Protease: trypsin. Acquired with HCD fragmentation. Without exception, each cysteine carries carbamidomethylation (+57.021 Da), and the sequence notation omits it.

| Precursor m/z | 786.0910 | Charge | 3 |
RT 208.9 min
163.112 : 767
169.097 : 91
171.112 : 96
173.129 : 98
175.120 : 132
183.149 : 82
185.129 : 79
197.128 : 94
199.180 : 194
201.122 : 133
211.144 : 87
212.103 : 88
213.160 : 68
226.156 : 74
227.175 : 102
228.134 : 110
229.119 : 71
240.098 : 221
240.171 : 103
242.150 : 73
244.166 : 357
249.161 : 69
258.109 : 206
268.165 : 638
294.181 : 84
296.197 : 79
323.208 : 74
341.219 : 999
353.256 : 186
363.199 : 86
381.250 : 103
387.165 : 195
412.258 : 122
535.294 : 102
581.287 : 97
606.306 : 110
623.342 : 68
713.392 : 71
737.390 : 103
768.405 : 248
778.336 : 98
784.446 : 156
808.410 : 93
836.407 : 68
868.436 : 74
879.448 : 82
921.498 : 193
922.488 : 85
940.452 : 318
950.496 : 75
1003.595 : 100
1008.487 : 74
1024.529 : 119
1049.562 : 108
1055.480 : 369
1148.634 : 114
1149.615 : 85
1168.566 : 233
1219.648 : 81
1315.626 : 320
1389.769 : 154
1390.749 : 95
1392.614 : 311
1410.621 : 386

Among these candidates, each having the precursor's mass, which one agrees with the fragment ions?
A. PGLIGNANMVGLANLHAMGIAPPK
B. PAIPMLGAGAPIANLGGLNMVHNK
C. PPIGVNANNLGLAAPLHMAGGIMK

Choice A (PGLIGNANMVGLANLHAMGIAPPK). Counting the matched b and y ions gives 16 for A, 1 for B and 0 for C.

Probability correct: 0.99
Interpreted peaks: y2 = 244.17 | y3 = 341.22 | y3++ = 171.11 | y4 = 412.26 | y7 = 713.39 | y8 = 784.45 | y9 = 921.50 | y11 = 1148.63 | y12 = 1219.65 | y14 = 1389.77 | b3 = 268.17 | b4 = 381.25 | b7 = 623.34 | b8 = 737.39 | b9 = 868.44 | b11 = 1024.53 | y2-H2O = 226.16 | y3-H2O = 323.21 | b6-NH3 = 535.29 | b18-NH3++ = 879.45 | a3 = 240.17 | a4 = 353.26 | internal GLA = 242.15